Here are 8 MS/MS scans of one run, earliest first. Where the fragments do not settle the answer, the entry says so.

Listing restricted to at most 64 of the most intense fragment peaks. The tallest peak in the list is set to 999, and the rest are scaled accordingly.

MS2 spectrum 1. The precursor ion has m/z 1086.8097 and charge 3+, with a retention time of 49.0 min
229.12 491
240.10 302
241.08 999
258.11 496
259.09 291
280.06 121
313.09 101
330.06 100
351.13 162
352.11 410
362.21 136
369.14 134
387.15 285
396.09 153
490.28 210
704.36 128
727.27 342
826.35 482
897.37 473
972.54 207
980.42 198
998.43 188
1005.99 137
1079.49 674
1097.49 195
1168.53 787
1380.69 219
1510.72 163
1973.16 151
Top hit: MAEEEHVATVALVEKNEEDENEEEQEEV
Match probability: 0.90
Explained peaks:
229.12 491 y2-H2O
240.10 302 EQ-H2O internal
241.08 999 EE-H2O internal
258.11 496 EQ internal
259.09 291 EE internal
280.06 121 unassigned
313.09 101 unassigned
330.06 100 unassigned
351.13 162 unassigned
352.11 410 unassigned
362.21 136 unassigned
369.14 134 EEQ-H2O internal
387.15 285 EEQ internal
396.09 153 unassigned
490.28 210 unassigned
704.36 128 unassigned
727.27 342 b6
826.35 482 b7
897.37 473 b8
972.54 207 unassigned
980.42 198 b9-H2O
998.43 188 b9
1005.99 137 unassigned
1079.49 674 b10-H2O
1097.49 195 b10
1168.53 787 b11
1380.69 219 b13
1510.72 163 unassigned
1973.16 151 unassigned

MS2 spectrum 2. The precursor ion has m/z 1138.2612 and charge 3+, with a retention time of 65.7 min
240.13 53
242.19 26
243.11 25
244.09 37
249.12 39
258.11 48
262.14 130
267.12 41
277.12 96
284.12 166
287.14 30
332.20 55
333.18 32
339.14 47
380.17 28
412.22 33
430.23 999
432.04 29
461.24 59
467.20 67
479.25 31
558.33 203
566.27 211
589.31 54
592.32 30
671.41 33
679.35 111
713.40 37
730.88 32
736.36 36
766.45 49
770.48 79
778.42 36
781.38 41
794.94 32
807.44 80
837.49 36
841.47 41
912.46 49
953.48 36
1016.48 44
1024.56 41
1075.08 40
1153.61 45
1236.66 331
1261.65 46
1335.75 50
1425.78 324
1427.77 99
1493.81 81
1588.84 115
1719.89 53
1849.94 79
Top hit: ALFEQPTVRQLAAYMEASAVSGGHQVLKPADK
Match probability: 0.90
Explained peaks:
240.13 53 unassigned
242.19 26 LK internal
243.11 25 unassigned
244.09 37 unassigned
249.12 39 FE-CO internal
258.11 48 EQ internal
262.14 130 y2
267.12 41 unassigned
277.12 96 FE internal
284.12 166 PAD internal
287.14 30 unassigned
332.20 55 b3
333.18 32 y3
339.14 47 unassigned
380.17 28 GGHQ internal
412.22 33 y4-H2O
430.23 999 y4
432.04 29 unassigned
461.24 59 b4
467.20 67 unassigned
479.25 31 unassigned
558.33 203 y5
566.27 211 unassigned
589.31 54 b5
592.32 30 unassigned
671.41 33 y6
679.35 111 unassigned
713.40 37 b13^2
730.88 32 unassigned
736.36 36 unassigned
766.45 49 unassigned
770.48 79 y7
778.42 36 unassigned
781.38 41 unassigned
794.94 32 b14^2
807.44 80 unassigned
837.49 36 unassigned
841.47 41 unassigned
912.46 49 unassigned
953.48 36 unassigned
1016.48 44 unassigned
1024.56 41 b9-H2O
1075.08 40 unassigned
1153.61 45 b10-NH3
1236.66 331 y12
1261.65 46 unassigned
1335.75 50 y13
1425.78 324 b13
1427.77 99 unassigned
1493.81 81 y15
1588.84 115 b14
1719.89 53 b15
1849.94 79 unassigned

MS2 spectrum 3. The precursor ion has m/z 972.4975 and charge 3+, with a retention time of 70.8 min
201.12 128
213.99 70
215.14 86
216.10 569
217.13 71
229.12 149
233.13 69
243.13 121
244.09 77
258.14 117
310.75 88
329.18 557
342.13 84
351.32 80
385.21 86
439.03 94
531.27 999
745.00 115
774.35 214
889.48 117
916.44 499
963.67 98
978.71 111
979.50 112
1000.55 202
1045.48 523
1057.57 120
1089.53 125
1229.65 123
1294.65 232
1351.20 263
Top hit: SQLMGIITRLQSLQETAEAANEPMQR
Match probability: 0.90
Explained peaks:
201.12 128 SL internal
213.99 70 unassigned
215.14 86 IT internal
216.10 569 b2
217.13 71 unassigned
229.12 149 unassigned
233.13 69 unassigned
243.13 121 unassigned
244.09 77 NE internal
258.14 117 unassigned
310.75 88 unassigned
329.18 557 b3
342.13 84 unassigned
351.32 80 unassigned
385.21 86 unassigned
439.03 94 unassigned
531.27 999 y4
745.00 115 unassigned
774.35 214 y6
889.48 117 unassigned
916.44 499 y8
963.67 98 unassigned
978.71 111 unassigned
979.50 112 unassigned
1000.55 202 b9
1045.48 523 y9
1057.57 120 unassigned
1089.53 125 unassigned
1229.65 123 unassigned
1294.65 232 unassigned
1351.20 263 unassigned

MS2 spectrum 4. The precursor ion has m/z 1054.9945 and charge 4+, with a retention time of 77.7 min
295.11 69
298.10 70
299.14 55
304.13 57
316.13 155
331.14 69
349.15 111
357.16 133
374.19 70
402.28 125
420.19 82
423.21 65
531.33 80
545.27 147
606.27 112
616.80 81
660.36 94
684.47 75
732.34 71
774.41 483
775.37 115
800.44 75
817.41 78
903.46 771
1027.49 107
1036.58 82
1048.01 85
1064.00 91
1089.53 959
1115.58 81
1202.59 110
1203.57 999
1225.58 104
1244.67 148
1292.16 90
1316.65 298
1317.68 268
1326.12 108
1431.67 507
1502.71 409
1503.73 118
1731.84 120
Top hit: FGGSAWELDEASGQYYLHLFDVTQADLNWENEEVRK
Match probability: 0.90
Explained peaks:
295.11 69 unassigned
298.10 70 unassigned
299.14 55 unassigned
304.13 57 unassigned
316.13 155 WE internal
331.14 69 b4-H2O
349.15 111 b4
357.16 133 unassigned
374.19 70 unassigned
402.28 125 y3
420.19 82 b5
423.21 65 unassigned
531.33 80 y4
545.27 147 y8^2
606.27 112 b6
616.80 81 unassigned
660.36 94 y5
684.47 75 unassigned
732.34 71 unassigned
774.41 483 y6
775.37 115 unassigned
800.44 75 unassigned
817.41 78 unassigned
903.46 771 y7
1027.49 107 unassigned
1036.58 82 unassigned
1048.01 85 unassigned
1064.00 91 unassigned
1089.53 959 y8
1115.58 81 unassigned
1202.59 110 unassigned
1203.57 999 y9
1225.58 104 unassigned
1244.67 148 unassigned
1292.16 90 unassigned
1316.65 298 y10
1317.68 268 unassigned
1326.12 108 unassigned
1431.67 507 y11
1502.71 409 y12
1503.73 118 unassigned
1731.84 120 y14

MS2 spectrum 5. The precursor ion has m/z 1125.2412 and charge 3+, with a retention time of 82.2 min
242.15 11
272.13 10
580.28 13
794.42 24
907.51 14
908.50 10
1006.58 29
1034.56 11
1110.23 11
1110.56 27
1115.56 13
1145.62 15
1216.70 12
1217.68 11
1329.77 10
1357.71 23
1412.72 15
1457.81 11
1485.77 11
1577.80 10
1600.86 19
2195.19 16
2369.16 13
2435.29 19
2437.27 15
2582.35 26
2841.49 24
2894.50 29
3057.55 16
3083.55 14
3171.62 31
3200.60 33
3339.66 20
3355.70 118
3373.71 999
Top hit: WSNQGAMFTRQFSNMLQLARVITLGAYNR
Match probability: 0.60
Explained peaks:
242.15 11 unassigned
272.13 10 y2-NH3
580.28 13 y5
794.42 24 y7
907.51 14 y8
908.50 10 y16-NH3^2
1006.58 29 y9
1034.56 11 unassigned
1110.23 11 unassigned
1110.56 27 unassigned
1115.56 13 unassigned
1145.62 15 y10-NH3
1216.70 12 y11-NH3
1217.68 11 y21-H2O^2
1329.77 10 y12-NH3
1357.71 23 unassigned
1412.72 15 unassigned
1457.81 11 y13-NH3
1485.77 11 unassigned
1577.80 10 unassigned
1600.86 19 unassigned
2195.19 16 y19
2369.16 13 unassigned
2435.29 19 y21-NH3
2437.27 15 unassigned
2582.35 26 y22-NH3
2841.49 24 y25-NH3
2894.50 29 unassigned
3057.55 16 unassigned
3083.55 14 y27-NH3
3171.62 31 unassigned
3200.60 33 unassigned
3339.66 20 unassigned
3355.70 118 unassigned
3373.71 999 prec

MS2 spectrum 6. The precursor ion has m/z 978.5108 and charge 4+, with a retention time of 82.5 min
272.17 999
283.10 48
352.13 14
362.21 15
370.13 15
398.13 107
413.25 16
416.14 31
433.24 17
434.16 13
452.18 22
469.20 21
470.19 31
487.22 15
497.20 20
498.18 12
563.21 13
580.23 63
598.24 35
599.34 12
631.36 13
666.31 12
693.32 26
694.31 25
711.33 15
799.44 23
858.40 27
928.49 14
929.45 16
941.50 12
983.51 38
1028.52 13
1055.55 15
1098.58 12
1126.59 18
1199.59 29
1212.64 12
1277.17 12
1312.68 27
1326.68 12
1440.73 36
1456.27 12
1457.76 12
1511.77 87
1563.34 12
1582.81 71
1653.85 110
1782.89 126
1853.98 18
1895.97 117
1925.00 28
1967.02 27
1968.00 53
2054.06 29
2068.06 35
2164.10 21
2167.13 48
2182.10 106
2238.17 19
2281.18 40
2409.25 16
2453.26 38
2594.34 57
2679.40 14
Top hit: EGNDVTLFAVGKQVNTALEAAAQLSERGIEAEVLDPR
Match probability: 0.90
Explained peaks:
272.17 999 y2
283.10 48 b3-H2O
352.13 14 unassigned
362.21 15 TLF internal
370.13 15 unassigned
398.13 107 b4-H2O
413.25 16 VGKQ internal
416.14 31 b4
433.24 17 TLFA internal
434.16 13 unassigned
452.18 22 unassigned
469.20 21 unassigned
470.19 31 unassigned
487.22 15 unassigned
497.20 20 b5-H2O
498.18 12 b5-NH3
563.21 13 unassigned
580.23 63 unassigned
598.24 35 b6-H2O
599.34 12 unassigned
631.36 13 unassigned
666.31 12 unassigned
693.32 26 unassigned
694.31 25 unassigned
711.33 15 b7-H2O
799.44 23 y7
858.40 27 b8-H2O
928.49 14 unassigned
929.45 16 unassigned
941.50 12 unassigned
983.51 38 unassigned
1028.52 13 unassigned
1055.55 15 unassigned
1098.58 12 y10
1126.59 18 unassigned
1199.59 29 unassigned
1212.64 12 unassigned
1277.17 12 unassigned
1312.68 27 unassigned
1326.68 12 unassigned
1440.73 36 unassigned
1456.27 12 unassigned
1457.76 12 unassigned
1511.77 87 unassigned
1563.34 12 unassigned
1582.81 71 unassigned
1653.85 110 unassigned
1782.89 126 unassigned
1853.98 18 y17
1895.97 117 unassigned
1925.00 28 y18
1967.02 27 unassigned
1968.00 53 unassigned
2054.06 29 y19
2068.06 35 unassigned
2164.10 21 unassigned
2167.13 48 y20
2182.10 106 b22-H2O
2238.17 19 y21
2281.18 40 unassigned
2409.25 16 unassigned
2453.26 38 y23
2594.34 57 unassigned
2679.40 14 unassigned

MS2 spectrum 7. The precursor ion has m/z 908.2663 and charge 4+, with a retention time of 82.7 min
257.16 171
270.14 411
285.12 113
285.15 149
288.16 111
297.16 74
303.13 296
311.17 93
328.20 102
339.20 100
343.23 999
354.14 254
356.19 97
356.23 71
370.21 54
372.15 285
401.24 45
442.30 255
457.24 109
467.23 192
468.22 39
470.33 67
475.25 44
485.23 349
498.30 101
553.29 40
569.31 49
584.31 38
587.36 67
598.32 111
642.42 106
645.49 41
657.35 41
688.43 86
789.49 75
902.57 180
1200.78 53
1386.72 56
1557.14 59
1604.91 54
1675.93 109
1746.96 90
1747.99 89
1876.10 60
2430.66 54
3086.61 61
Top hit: SQSSIIVVGGGLAGLMATIKAAESGMAVKLFSIVPVK
Match probability: 0.90
Explained peaks:
257.16 171 unassigned
270.14 411 SSI-H2O internal
285.12 113 b3-H2O
285.15 149 GGGL internal
288.16 111 SSI internal
297.16 74 unassigned
303.13 296 b3
311.17 93 unassigned
328.20 102 unassigned
339.20 100 unassigned
343.23 999 y3
354.14 254 unassigned
356.19 97 unassigned
356.23 71 unassigned
370.21 54 unassigned
372.15 285 b4-H2O
401.24 45 SSII internal
442.30 255 y4
457.24 109 unassigned
467.23 192 unassigned
468.22 39 unassigned
470.33 67 unassigned
475.25 44 unassigned
485.23 349 b5-H2O
498.30 101 unassigned
553.29 40 unassigned
569.31 49 unassigned
584.31 38 unassigned
587.36 67 unassigned
598.32 111 b6-H2O
642.42 106 y6
645.49 41 unassigned
657.35 41 unassigned
688.43 86 unassigned
789.49 75 y7
902.57 180 y8
1200.78 53 y11
1386.72 56 unassigned
1557.14 59 unassigned
1604.91 54 y15
1675.93 109 y16
1746.96 90 y17
1747.99 89 unassigned
1876.10 60 unassigned
2430.66 54 unassigned
3086.61 61 unassigned

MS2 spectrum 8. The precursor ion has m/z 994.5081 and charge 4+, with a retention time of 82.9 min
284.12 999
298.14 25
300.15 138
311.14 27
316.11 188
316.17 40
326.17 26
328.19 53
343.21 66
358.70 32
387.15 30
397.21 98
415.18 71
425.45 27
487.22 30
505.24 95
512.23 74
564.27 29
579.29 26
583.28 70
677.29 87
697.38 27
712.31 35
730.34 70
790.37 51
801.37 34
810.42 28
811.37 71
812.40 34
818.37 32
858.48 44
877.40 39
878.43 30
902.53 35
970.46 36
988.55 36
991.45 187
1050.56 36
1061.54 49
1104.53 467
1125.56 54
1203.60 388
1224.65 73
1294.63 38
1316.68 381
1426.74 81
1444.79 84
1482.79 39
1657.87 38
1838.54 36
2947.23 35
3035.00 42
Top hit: DPAIDAEVMALAMSIYEKAGLQNVKLVINSLGDQDSR
Match probability: 0.90
Explained peaks:
284.12 999 b3
298.14 25 unassigned
300.15 138 AID internal
311.14 27 unassigned
316.11 188 DAE internal
316.17 40 MAL internal
326.17 26 unassigned
328.19 53 unassigned
343.21 66 unassigned
358.70 32 unassigned
387.15 30 unassigned
397.21 98 b4
415.18 71 DAEV internal
425.45 27 unassigned
487.22 30 y4-H2O
505.24 95 y4
512.23 74 b5
564.27 29 unassigned
579.29 26 unassigned
583.28 70 b6
677.29 87 y6
697.38 27 unassigned
712.31 35 b7
730.34 70 unassigned
790.37 51 y7
801.37 34 unassigned
810.42 28 unassigned
811.37 71 unassigned
812.40 34 unassigned
818.37 32 unassigned
858.48 44 unassigned
877.40 39 y8
878.43 30 unassigned
902.53 35 unassigned
970.46 36 unassigned
988.55 36 unassigned
991.45 187 y9
1050.56 36 unassigned
1061.54 49 unassigned
1104.53 467 y10
1125.56 54 unassigned
1203.60 388 y11
1224.65 73 unassigned
1294.63 38 unassigned
1316.68 381 y12
1426.74 81 unassigned
1444.79 84 y13
1482.79 39 unassigned
1657.87 38 y15
1838.54 36 unassigned
2947.23 35 unassigned
3035.00 42 unassigned

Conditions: Enzyme: trypsin.